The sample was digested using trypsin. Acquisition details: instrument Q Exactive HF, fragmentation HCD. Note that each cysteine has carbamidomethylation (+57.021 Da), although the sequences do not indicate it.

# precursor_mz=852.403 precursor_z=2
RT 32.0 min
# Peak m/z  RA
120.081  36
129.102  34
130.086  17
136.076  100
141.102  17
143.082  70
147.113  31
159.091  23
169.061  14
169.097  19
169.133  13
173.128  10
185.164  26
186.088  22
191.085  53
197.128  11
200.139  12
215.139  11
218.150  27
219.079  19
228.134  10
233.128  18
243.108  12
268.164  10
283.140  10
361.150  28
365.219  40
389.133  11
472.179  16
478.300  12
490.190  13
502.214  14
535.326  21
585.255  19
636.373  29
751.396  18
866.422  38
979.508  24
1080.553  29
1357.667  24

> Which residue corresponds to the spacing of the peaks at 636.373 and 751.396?
They sit 115.023 apart, and that matches aspartate (D) (residue mass 115.027).

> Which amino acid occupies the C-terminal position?
K (lysine).

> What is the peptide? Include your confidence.
SMQGGYTIDDTGLFAK
Est. probability: 99%
Alternatives: nothing close

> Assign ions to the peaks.
120.081: imm. F | 129.102: y1-H2O | 130.086: y1-NH3 | 136.076: imm. Y | 147.113: y1 | 186.088: int. QG | 191.085: a2 | 197.128: int. TI-H2O | 200.139: y2-H2O | 215.139: int. TI | 218.150: y2 | 219.079: b2 | 243.108: int. QGG | 365.219: y3 | 389.133: int. DDTG | 478.300: y4 | 535.326: y5 | 636.373: y6 | 751.396: y7 | 866.422: y8 | 979.508: y9 | 1080.553: y10 | 1357.667: y13

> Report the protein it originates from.
Heat shock protein 90, putative (PF3D7_1443900, Q8IL32), residues 775 to 790.

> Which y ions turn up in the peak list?
y1, y2, y3, y4, y5, y6, y7, y8, y9, y10 and y13.

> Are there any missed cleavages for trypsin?
The peptide contains none.

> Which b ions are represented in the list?
b2.